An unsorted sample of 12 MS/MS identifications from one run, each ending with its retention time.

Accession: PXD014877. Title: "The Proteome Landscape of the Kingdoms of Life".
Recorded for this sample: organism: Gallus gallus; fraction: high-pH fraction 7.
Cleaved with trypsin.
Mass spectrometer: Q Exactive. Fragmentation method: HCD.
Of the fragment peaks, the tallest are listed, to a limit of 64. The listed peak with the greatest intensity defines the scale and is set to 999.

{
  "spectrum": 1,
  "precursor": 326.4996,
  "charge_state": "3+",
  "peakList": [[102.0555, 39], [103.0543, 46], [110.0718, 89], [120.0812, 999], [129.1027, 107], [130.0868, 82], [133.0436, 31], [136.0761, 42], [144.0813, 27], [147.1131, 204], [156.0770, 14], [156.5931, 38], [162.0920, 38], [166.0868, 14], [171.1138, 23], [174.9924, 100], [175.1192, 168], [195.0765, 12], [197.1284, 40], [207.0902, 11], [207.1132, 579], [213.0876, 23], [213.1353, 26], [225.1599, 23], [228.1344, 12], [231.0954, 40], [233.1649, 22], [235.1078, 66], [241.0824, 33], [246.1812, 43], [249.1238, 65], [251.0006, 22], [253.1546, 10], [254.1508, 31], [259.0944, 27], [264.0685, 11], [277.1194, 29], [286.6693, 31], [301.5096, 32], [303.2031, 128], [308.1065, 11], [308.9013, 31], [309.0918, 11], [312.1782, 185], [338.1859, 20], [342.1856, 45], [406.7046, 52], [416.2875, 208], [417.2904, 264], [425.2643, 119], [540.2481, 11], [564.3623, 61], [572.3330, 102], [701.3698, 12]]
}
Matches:
1. FEEFLHR (0.98)
Annotation:
immonium F: 120.0812
y2: 312.1782
y1: 175.1192
y3: 425.2643
y4: 572.3330
immonium H: 110.0718
a2: 249.1238
y6-H2O^2: 406.7046
y5-H2O^2: 342.1856
immonium E: 102.0555
y2^2: 156.5931
internal-EE-H2O: 241.0824
y4^2: 286.6693
b2: 277.1194
internal-EE: 259.0944
y3^2: 213.1353
y5: 701.3698
Retention time: 74.9 min

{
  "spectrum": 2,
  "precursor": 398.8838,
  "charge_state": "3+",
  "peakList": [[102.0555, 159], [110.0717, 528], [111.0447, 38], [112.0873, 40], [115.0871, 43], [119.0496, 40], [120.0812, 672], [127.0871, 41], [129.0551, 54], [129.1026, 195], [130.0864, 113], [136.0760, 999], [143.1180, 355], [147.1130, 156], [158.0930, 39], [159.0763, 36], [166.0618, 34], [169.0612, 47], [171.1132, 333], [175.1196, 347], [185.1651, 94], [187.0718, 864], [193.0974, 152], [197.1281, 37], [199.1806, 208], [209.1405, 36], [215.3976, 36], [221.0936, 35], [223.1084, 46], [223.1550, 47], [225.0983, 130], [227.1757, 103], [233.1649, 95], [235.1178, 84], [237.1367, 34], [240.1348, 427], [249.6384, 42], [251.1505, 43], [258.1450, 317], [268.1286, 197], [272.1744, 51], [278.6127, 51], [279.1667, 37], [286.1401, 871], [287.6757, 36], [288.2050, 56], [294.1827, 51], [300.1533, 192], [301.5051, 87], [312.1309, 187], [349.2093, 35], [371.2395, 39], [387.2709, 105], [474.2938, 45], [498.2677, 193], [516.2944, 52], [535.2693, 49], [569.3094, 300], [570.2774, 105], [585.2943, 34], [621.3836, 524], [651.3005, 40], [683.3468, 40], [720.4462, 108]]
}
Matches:
1. YSSHVPHVLR (0.99)
Annotation:
immonium Y: 136.0760
immonium H: 110.0717
y5: 621.3836
y1: 175.1196
internal-SSH: 312.1309
y6: 720.4462
y3: 387.2709
y2: 288.2050
y9^2: 516.2944
a2: 223.1084
immonium R-NH3: 112.0873
y1-NH3: 158.0930
Retention time: 53.8 min

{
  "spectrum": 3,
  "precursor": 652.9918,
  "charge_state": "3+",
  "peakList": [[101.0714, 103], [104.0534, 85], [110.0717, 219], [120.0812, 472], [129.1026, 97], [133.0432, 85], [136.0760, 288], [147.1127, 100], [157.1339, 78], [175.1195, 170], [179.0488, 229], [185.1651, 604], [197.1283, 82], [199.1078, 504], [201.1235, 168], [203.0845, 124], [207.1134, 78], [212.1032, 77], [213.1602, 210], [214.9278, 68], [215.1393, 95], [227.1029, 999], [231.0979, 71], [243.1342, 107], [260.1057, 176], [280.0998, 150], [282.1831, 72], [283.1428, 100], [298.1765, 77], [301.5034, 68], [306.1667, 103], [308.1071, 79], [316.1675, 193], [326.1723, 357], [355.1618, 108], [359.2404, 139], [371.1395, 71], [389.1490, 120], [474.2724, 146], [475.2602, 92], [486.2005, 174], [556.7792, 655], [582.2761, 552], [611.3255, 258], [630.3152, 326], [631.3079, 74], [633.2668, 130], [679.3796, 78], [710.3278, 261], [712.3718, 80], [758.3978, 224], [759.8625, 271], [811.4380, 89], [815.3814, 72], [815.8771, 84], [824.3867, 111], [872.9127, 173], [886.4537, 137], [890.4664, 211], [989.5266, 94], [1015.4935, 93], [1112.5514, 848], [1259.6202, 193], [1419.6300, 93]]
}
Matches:
1. LVPEVC[Carbamidomethyl]FPEQFHDALR (0.99)
Annotation:
internal-PE: 227.1029
y9: 1112.5514
y9^2: 556.7792
a2: 185.1651
y14^3: 582.2761
internal-PE-CO: 199.1078
immonium F: 120.0812
internal-VPE: 326.1723
y10^2: 630.3152
y12^2: 759.8625
y11^2: 710.3278
y5: 611.3255
y6: 758.3978
immonium H: 110.0717
b2: 213.1602
y10: 1259.6202
internal-VC[Carbamidomethyl]: 260.1057
internal-PEVC[Carbamidomethyl]: 486.2005
y14^2: 872.9127
y1: 175.1195
y4: 474.2724
y3: 359.2404
y7: 886.4537
internal-PEVC[Carbamidomethyl]F: 633.2668
internal-EVC[Carbamidomethyl]: 389.1490
y13^2: 824.3867
internal-PEQ: 355.1618
immonium Q: 101.0714
y5^2: 306.1667
y8: 1015.4935
immonium C(cam): 133.0432
y13-NH3^2: 815.8771
internal-VP: 197.1283
internal-C[Carbamidomethyl]F: 308.1071
y13-H2O^2: 815.3814
internal-EVC[Carbamidomethyl]-H2O: 371.1395
Retention time: 155.4 min

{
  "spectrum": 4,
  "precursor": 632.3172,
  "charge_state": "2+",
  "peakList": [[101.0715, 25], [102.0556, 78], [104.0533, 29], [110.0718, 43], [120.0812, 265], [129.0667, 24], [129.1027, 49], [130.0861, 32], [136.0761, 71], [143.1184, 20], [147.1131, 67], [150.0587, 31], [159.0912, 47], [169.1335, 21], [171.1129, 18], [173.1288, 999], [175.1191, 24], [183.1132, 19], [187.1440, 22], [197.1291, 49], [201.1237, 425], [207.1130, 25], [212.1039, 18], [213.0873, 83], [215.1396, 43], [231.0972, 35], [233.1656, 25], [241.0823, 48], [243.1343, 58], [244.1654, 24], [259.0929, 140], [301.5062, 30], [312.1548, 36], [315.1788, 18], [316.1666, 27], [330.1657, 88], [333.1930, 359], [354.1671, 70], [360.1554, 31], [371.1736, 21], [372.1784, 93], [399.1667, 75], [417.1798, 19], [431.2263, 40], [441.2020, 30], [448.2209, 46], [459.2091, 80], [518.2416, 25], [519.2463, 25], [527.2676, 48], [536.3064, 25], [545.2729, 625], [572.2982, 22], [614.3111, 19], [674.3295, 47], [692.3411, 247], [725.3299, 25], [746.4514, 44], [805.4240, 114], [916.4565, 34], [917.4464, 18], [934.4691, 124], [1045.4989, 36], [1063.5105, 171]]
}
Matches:
1. SLEELFPDWK (0.99)
Annotation:
a2: 173.1288
y4: 545.2729
b2: 201.1237
y2: 333.1930
immonium F: 120.0812
y5: 692.3411
y8: 1063.5105
internal-EE: 259.0929
y7: 934.4691
y6: 805.4240
internal-LEE: 372.1784
b3: 330.1657
internal-PD: 213.0873
b4: 459.2091
immonium E: 102.0556
internal-PDW: 399.1667
internal-LEE-H2O: 354.1671
y1: 147.1131
internal-LE: 243.1343
y1-H2O: 129.1027
internal-EE-H2O: 241.0823
y4-H2O: 527.2676
immonium W: 159.0912
y5-H2O: 674.3295
y3: 448.2209
internal-LE-CO: 215.1396
b3-H2O: 312.1548
y8-H2O: 1045.4989
internal-EE-CO: 231.0972
y7-H2O: 916.4565
y1-NH3: 130.0861
internal-FPD: 360.1554
b4-H2O: 441.2020
y2-NH3: 316.1666
internal-EELF: 519.2463
b5: 572.2982
b2-H2O: 183.1132
y7-NH3: 917.4464
Retention time: 166.2 min

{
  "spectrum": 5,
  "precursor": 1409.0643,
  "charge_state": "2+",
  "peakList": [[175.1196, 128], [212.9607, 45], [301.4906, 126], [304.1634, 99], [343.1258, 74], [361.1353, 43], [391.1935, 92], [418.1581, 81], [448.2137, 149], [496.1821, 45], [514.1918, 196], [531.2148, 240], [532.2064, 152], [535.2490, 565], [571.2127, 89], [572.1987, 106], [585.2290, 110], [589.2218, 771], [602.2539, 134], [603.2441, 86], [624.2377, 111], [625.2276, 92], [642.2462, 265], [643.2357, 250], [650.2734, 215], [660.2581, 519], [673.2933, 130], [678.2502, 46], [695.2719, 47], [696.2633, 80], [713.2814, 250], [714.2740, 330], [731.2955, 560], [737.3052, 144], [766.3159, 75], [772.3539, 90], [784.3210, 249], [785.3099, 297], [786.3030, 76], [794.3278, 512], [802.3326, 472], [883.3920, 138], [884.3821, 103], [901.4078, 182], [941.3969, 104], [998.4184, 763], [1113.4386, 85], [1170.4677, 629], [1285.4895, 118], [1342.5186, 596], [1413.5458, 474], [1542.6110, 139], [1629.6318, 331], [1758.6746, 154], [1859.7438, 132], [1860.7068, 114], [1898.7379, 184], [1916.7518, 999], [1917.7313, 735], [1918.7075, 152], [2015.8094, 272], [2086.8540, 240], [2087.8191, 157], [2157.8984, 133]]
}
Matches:
1. [Acetyl]-SSSGGNGAAAVGTESEAGDGDGFGSDSGSER (0.99)
Annotation:
y20: 1916.7518
b7: 589.2218
y10: 998.4184
y12: 1170.4677
y14: 1342.5186
y5: 535.2490
b9: 731.2955
b8: 660.2581
y8: 794.3278
y15: 1413.5458
b10: 802.3326
y17: 1629.6318
b9-NH3: 714.2740
b10-NH3: 785.3099
y21: 2015.8094
b8-H2O: 642.2462
b9-H2O: 713.2814
b8-NH3: 643.2357
b10-H2O: 784.3210
y22: 2086.8540
y6: 650.2734
b6-H2O: 514.1918
y20-H2O: 1898.7379
b11: 901.4078
y18: 1758.6746
b6: 532.2064
y4: 448.2137
y7: 737.3052
y16: 1542.6110
b11-H2O: 883.3920
y23: 2157.8984
y1: 175.1196
y13: 1285.4895
b7-NH3: 572.1987
y9: 941.3969
b11-NH3: 884.3821
y2: 304.1634
y3: 391.1935
b7-H2O: 571.2127
y11: 1113.4386
b5: 418.1581
b4-H2O: 343.1258
b4: 361.1353
Retention time: 76.9 min

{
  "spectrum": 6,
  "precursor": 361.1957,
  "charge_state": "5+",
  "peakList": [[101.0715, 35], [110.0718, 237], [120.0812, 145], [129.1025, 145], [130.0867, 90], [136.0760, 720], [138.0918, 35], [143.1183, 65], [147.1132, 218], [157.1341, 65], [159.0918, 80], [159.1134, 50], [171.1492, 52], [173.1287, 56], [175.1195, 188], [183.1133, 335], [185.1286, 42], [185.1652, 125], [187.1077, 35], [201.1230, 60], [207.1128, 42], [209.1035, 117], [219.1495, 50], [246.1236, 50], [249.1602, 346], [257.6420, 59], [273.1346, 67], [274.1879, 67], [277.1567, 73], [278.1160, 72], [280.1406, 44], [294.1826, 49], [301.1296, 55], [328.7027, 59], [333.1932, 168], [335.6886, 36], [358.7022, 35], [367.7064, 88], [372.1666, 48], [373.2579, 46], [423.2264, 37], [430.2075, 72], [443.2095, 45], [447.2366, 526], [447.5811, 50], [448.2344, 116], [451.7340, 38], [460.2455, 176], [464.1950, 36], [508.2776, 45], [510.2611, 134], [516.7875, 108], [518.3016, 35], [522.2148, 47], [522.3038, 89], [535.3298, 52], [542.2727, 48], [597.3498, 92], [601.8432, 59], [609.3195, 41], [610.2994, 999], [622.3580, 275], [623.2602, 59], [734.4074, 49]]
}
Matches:
1. EVYAHAVLGQHSHVVR (0.99)
Annotation:
immonium Y: 136.0760
immonium H: 110.0718
y1: 175.1195
y8^2: 460.2455
b14^3: 510.2611
y9^2: 516.7875
y5: 597.3498
y6^2: 367.7064
y2: 274.1879
a2: 201.1230
y11^2: 601.8432
y6: 734.4074
internal-YAH: 372.1666
y3: 373.2579
y9-NH3^2: 508.2776
internal-AHA: 280.1406
y8-NH3^2: 451.7340
y7-NH3^2: 423.2264
y6-H2O^2: 358.7022
immonium Q: 101.0715
Retention time: 61.1 min

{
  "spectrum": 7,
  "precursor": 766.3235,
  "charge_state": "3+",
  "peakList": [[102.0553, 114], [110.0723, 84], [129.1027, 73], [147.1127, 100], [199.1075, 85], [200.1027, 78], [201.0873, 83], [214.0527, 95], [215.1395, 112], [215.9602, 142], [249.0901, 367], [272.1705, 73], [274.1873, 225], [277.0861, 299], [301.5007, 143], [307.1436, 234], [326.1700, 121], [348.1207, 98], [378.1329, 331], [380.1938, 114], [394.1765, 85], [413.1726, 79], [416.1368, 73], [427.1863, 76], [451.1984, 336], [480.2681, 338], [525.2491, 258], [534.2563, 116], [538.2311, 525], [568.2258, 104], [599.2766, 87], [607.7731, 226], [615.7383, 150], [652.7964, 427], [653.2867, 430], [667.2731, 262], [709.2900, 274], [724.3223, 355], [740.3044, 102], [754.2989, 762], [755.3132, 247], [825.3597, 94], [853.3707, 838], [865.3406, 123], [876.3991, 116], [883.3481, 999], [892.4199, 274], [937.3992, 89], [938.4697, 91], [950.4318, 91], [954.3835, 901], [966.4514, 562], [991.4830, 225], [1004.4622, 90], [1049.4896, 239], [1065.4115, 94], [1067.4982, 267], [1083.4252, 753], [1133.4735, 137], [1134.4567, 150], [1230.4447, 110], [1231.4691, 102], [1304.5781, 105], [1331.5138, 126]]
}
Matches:
1. IEHEGSAEITM[Oxidation]EAESESGSC[Carbamidomethyl]K (0.99)
Annotation:
y8: 883.3481
y9: 954.3835
b8: 853.3707
y7: 754.2989
y10: 1083.4252
b9: 966.4514
y5: 538.2311
b6: 653.2867
internal-TM[Oxidation]: 249.0901
b7: 724.3223
y4: 451.1984
internal-TM[Oxidation]E: 378.1329
internal-M[Oxidation]E: 277.0861
b10: 1067.4982
y6: 667.2731
b10-H2O^2: 525.2491
b10-H2O: 1049.4896
y2: 307.1436
b11^2: 607.7731
y11^2: 615.7383
y12: 1331.5138
y8-H2O: 865.3406
b10^2: 534.2563
immonium E: 102.0553
b3: 380.1938
a2: 215.1395
y1: 147.1127
internal-M[Oxidation]EA: 348.1207
y10-H2O: 1065.4115
y3: 394.1765
immonium H: 110.0723
internal-AE: 201.0873
b8^2: 427.1863
y1-H2O: 129.1027
Retention time: 59.9 min

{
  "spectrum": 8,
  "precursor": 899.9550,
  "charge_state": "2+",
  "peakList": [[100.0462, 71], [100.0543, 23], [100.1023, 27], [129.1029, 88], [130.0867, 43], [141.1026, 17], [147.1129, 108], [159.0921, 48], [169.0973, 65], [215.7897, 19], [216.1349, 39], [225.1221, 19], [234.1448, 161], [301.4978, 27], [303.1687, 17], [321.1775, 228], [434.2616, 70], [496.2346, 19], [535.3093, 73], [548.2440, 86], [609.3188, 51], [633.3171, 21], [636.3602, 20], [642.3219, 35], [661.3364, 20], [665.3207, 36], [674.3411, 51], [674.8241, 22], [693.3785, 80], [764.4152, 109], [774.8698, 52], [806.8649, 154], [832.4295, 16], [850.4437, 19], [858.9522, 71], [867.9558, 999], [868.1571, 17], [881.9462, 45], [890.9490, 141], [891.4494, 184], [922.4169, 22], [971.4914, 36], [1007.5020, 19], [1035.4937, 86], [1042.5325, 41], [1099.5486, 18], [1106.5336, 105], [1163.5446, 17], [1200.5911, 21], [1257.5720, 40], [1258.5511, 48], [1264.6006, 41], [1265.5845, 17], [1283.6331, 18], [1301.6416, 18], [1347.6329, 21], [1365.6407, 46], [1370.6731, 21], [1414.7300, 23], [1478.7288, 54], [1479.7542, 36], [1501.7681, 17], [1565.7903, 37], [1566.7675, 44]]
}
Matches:
1. FREDLM[Oxidation]NIAGTTLSSK (0.99)
Annotation:
prec-CH4SO^2: 867.9558
y3: 321.1775
prec-NH3^2: 891.4494
y2: 234.1448
prec-H2O^2: 890.9490
y8: 764.4152
y1: 147.1129
b9: 1106.5336
y1-H2O: 129.1029
b4: 548.2440
b8: 1035.4937
y7: 693.3785
y5: 535.3093
y4: 434.2616
b13: 1478.7288
b14-NH3^2: 774.8698
b12: 1365.6407
y1-NH3: 130.0867
b9-CH4SO: 1042.5325
b11: 1264.6006
y2-H2O: 216.1349
b8-CH4SO: 971.4914
b13-CH4SO: 1414.7300
b7: 922.4169
b12-H2O: 1347.6329
b5: 661.3364
y6: 636.3602
a8: 1007.5020
b10-CH4SO: 1099.5486
b12-CH4SO: 1301.6416
y3-H2O: 303.1687
b14-CH4SO: 1501.7681
b10: 1163.5446
Retention time: 107.7 min

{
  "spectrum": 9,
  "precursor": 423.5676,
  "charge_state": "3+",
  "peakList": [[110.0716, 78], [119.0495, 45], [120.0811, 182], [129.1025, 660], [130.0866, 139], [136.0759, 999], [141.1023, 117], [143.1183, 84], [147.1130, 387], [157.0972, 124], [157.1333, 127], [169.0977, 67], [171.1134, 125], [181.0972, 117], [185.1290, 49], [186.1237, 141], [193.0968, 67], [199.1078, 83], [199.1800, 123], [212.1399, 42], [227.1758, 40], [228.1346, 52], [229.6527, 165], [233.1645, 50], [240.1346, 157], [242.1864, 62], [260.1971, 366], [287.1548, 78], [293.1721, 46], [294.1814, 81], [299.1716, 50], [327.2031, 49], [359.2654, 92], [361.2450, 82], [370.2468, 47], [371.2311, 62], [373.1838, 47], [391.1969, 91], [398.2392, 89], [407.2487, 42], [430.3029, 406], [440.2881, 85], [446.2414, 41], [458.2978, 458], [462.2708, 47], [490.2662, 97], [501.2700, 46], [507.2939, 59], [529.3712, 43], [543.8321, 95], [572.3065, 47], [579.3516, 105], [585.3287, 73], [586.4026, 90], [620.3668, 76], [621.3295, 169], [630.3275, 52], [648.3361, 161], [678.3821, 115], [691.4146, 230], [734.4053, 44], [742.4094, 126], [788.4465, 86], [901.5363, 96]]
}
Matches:
1. KFDVTGYPTLK (0.99)
Annotation:
immonium Y: 136.0759
y1-H2O: 129.1025
y4: 458.2978
y1: 147.1130
y2: 260.1971
immonium F: 120.0811
y4^2: 229.6527
b6: 648.3361
y1-NH3: 130.0866
internal-PT-CO: 171.1134
internal-PT-H2O: 181.0972
y6: 678.3821
b4: 490.2662
b3: 391.1969
y4-H2O: 440.2881
internal-PT: 199.1078
y3: 361.2450
b5-H2O^2: 287.1548
y2-H2O: 242.1864
b6-H2O: 630.3275
b3-H2O: 373.1838
a4: 462.2708
Retention time: 96.5 min

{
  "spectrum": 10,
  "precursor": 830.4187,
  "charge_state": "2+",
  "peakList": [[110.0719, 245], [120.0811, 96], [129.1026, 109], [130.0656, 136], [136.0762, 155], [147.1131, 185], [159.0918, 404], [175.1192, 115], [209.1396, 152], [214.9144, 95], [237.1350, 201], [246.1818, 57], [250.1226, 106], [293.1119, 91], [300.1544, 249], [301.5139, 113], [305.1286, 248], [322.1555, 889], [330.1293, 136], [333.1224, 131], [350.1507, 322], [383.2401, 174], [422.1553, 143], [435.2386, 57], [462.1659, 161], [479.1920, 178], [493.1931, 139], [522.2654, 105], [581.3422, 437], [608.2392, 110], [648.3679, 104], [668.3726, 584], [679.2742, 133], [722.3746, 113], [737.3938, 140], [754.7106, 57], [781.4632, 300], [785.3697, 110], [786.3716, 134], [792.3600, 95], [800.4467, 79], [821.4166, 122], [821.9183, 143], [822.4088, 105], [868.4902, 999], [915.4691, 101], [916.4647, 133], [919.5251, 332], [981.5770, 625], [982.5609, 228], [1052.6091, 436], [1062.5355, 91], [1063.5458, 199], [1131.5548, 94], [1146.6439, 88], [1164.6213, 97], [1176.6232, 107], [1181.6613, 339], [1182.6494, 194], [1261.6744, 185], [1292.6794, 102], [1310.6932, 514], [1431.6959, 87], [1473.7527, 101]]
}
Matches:
1. WYEEALSISPTHVK (0.99)
Annotation:
y8: 868.4902
a2: 322.1555
y9: 981.5770
y6: 668.3726
y12: 1310.6932
y5: 581.3422
y10: 1052.6091
immonium W: 159.0918
y11: 1181.6613
b2: 350.1507
y7: 781.4632
immonium H: 110.0719
internal-HV: 237.1350
y1: 147.1131
b3: 479.1920
y3: 383.2401
immonium Y: 136.0762
internal-HV-CO: 209.1396
internal-YEE: 422.1553
prec-NH3^2: 821.9183
y13^2: 737.3938
internal-YEEA: 493.1931
internal-EEA: 330.1293
b5: 679.2742
prec-H2O^2: 821.4166
b4: 608.2392
y1-H2O: 129.1026
y12-H2O: 1292.6794
y13: 1473.7527
y11-NH3: 1164.6213
b6: 792.3600
internal-YE: 293.1119
internal-PTHV: 435.2386
y2: 246.1818
Retention time: 114.9 min

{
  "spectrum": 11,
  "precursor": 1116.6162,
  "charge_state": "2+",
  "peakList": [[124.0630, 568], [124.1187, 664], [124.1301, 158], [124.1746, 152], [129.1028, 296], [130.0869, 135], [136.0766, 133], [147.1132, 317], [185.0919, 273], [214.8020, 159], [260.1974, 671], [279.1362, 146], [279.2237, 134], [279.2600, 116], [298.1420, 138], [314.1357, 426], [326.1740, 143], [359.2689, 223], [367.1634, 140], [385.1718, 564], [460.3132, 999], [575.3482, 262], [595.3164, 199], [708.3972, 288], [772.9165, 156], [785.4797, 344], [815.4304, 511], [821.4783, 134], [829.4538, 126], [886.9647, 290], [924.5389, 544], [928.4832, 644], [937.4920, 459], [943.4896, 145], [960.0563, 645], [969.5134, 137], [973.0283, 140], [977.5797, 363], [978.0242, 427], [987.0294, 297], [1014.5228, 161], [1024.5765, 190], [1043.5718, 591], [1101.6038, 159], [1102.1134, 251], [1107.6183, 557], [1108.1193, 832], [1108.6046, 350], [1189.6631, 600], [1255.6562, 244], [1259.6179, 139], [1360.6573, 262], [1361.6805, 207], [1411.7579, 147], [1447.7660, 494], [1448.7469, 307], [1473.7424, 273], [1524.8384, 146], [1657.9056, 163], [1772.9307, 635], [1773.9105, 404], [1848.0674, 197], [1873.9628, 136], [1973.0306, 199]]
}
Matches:
1. SPEAPLIIRPDSGNPLDTVLK (0.99)
Annotation:
y4: 460.3132
prec-NH3^2: 1108.1193
y2: 260.1974
y18^2: 960.0563
b18-H2O^2: 928.4832
b17: 1772.9307
b11: 1189.6631
y10: 1043.5718
b4: 385.1718
prec-H2O^2: 1107.6183
y17^2: 924.5389
b14: 1447.7660
b18^2: 937.4920
b19-H2O^2: 978.0242
b3: 314.1357
b9: 977.5797
y7: 785.4797
y1: 147.1132
b19^2: 987.0294
y1-H2O: 129.1028
b17^2: 886.9647
b7: 708.3972
b2: 185.0919
y5: 575.3482
y12: 1255.6562
y3: 359.2689
b19: 1973.0306
b6: 595.3164
y17: 1848.0674
y19^2: 1024.5765
b16: 1657.9056
b15^2: 772.9165
y13: 1411.7579
y14: 1524.8384
internal-PLD: 326.1740
b4-H2O: 367.1634
internal-PEA: 298.1420
b18: 1873.9628
y1-NH3: 130.0869
b8: 821.4783
b16^2: 829.4538
Retention time: 171.8 min

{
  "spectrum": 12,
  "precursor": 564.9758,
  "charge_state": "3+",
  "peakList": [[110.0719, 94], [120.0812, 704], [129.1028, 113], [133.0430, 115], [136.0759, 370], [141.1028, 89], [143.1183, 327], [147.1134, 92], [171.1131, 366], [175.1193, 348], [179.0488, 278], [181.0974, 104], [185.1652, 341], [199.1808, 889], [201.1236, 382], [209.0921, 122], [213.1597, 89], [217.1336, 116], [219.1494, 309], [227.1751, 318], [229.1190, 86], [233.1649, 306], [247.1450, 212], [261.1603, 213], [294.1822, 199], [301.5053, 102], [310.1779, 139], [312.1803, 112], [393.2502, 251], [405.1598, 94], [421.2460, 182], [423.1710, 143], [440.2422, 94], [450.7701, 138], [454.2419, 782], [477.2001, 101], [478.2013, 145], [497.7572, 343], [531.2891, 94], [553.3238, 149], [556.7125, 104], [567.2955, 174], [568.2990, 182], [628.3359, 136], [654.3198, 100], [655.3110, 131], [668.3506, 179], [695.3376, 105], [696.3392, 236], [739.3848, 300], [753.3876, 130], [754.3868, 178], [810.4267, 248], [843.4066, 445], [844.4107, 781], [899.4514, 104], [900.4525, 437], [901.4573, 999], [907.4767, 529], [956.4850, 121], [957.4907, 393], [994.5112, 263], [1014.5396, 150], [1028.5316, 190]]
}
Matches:
1. EPLVFLSPAADIQHR (0.99)
Annotation:
y8^2: 454.2419
immonium F: 120.0812
y8: 907.4767
y1: 175.1193
y9^2: 497.7572
y6: 739.3848
y9: 994.5112
y7: 810.4267
b4-H2O: 421.2460
y5: 668.3506
y4: 553.3238
b2-H2O: 209.0921
y2: 312.1803
y3: 440.2422
immonium H: 110.0719
Retention time: 140.0 min